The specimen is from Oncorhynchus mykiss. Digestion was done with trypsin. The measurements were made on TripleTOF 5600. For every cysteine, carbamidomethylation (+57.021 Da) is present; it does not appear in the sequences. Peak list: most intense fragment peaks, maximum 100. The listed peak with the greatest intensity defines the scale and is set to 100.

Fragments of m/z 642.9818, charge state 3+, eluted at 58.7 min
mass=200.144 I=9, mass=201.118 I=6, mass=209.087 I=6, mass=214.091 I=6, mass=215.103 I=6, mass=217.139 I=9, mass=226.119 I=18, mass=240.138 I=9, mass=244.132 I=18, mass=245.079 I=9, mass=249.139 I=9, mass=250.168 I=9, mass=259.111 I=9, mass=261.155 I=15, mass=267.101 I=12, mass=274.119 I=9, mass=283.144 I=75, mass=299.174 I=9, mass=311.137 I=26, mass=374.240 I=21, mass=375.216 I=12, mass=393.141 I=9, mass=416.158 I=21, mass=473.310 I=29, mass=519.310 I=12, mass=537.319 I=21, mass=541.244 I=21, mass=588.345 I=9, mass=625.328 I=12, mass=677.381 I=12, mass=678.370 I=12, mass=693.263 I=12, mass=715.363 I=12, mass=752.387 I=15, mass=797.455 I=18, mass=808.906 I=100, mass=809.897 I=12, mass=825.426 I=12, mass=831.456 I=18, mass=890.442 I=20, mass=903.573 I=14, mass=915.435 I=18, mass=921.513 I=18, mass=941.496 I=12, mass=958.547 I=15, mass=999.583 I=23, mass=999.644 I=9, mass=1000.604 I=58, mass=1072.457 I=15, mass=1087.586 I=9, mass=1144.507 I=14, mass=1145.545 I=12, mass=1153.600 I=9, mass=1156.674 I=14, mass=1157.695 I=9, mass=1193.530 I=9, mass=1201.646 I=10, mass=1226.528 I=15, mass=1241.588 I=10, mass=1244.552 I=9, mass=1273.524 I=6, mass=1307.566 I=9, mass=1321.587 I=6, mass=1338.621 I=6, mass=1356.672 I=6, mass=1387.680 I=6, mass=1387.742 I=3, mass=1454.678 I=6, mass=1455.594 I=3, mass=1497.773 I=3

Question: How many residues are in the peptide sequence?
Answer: Length: 15 residues.

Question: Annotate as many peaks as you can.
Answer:
261.155  y2
374.240  y3
473.310  y4
588.345  y5
958.547  y8
1087.586  y9
1201.646  y10
1387.742  y11
808.906  y13 2+
890.442  y14 2+
311.137  b2
1226.528  b9
244.132  y2-NH3
1321.587  b10-H2O
283.144  a2
393.141  internal-YND
416.158  internal-NDW

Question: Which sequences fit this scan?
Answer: FYNDWNEKEIDVLNK
Est. probability: 0.99

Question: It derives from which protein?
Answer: Obg-like ATPase 1 (OLA1, A0A060XY18), residues 277 to 291; number of other genes with the same peptide: 2.

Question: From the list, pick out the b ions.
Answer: b2 and b9.

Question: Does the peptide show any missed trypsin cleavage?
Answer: 1; cleavage was missed after K8.